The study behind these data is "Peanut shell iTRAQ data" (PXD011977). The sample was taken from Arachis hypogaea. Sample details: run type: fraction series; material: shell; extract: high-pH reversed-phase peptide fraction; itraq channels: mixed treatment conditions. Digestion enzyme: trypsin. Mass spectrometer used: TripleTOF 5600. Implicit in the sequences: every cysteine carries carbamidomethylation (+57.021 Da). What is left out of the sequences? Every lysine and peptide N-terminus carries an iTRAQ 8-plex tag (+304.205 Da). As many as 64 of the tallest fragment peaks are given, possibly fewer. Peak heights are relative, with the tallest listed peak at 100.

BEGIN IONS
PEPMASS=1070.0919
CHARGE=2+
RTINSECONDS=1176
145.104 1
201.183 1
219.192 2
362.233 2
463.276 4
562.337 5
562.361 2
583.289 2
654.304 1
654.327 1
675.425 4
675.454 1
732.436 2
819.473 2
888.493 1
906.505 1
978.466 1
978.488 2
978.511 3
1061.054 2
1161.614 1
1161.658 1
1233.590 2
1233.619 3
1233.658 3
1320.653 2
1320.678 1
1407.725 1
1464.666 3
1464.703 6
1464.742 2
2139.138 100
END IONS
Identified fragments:
y5	583.289
y6 +A	654.327
y9 +PQV	978.511
y12 +PSA	1233.619
y13 +S	1320.653
y15 +GS	1464.703
b1 +G	362.233
b2 +T	463.276
b3 +V	562.361
b4 +I	675.425
b6 +GS	819.473
b7 +S	906.505
b10 +PSA	1161.658
b7-H2O	888.493
parent-H2O++	1061.054
parent	2139.138
Assignment: GTVIGSSPSAPQVASFSSR - 0.99
Mods: only the fixed ones
Chemical formula: C85[13C]7H151N26[15N]O31
Calculated mass: 2138.1275 Da
Precursor mass error: +19.5 ppm
Explained intensity: 82%
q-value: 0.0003
Precursor neutral mass: 2138.169 Da
Stretches of unproven order: G5-S6, P8-A10, P11-V13, S15-R19